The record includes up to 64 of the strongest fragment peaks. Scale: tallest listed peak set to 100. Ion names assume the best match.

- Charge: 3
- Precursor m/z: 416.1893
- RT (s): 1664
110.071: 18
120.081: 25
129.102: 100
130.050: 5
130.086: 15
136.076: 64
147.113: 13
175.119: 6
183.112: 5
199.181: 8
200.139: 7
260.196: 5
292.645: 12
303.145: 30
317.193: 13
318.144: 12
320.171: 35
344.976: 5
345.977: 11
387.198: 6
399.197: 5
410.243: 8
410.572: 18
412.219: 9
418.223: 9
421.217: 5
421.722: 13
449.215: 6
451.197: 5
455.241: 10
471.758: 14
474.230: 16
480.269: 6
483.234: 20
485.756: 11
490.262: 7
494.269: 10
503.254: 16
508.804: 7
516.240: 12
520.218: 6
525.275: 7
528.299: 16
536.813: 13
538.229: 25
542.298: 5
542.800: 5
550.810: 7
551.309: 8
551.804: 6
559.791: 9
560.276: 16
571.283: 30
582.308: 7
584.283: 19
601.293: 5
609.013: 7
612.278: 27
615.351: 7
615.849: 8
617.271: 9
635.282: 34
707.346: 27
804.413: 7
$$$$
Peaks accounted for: {"451.197": "y3", "538.229": "y4", "635.282": "y5", "318.144": "y5^2", "320.171": "b2", "483.234": "b3", "612.278": "b4", "387.198": "y3-64", "474.230": "y4-64", "520.218": "y4-18", "571.283": "y5-64", "617.271": "y5-18", "303.145": "b2-17", "455.241": "a3", "584.283": "a4", "449.215": "internal RYE", "136.076": "imm Y"}
Match: YRYEPSREM(ox)
Probability: 99%
Modified residues: oxidation on M9
Elemental formula: C53H79N15O18S
Calculated monoisotopic mass: 1245.5448 Da
Mass error: +1.0 ppm
Matched intensity: 38%
Bonds covered: 5 of 8
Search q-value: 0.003
Protein: Serine incorporator 1 (SERINC1, Q9NRX5)
Precursor neutral mass: 1245.546 Da
Likely co-fragmented peptide: AKDVKFGADARA/3 at m/z 416.89, with b2 200.139, y3 317.193, y5 503.254, y6 560.276, y7 707.346

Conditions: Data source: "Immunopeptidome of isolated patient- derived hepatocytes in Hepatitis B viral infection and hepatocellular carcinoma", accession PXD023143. Sampled organism(s): Homo sapiens. Sample details: extract: HLA-I bound peptides (immunoprecipitation). Take into account that no protease digestion was applied to these peptides. Acquisition details: instrument Orbitrap Fusion Lumos, fragmentation HCD.